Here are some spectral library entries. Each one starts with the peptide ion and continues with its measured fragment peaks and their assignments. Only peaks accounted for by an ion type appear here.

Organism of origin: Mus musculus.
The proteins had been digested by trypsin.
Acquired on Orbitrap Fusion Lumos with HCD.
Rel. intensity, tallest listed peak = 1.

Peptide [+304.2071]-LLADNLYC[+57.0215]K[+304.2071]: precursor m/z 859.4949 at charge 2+
451.320 ... 1.000 = y1
418.300 ... 0.969 = b1
305.215 ... 0.679 = whole tag
390.303 ... 0.449 = a1
531.385 ... 0.414 = b2
136.075 ... 0.405 = immonium Y
831.492 ... 0.380 = b5
944.574 ... 0.361 = b6
717.447 ... 0.349 = b4
774.414 ... 0.301 = y3
611.351 ... 0.296 = y2
602.420 ... 0.251 = b3
916.574 ... 0.214 = a6
1300.692 ... 0.148 = y8
How sure: 0.99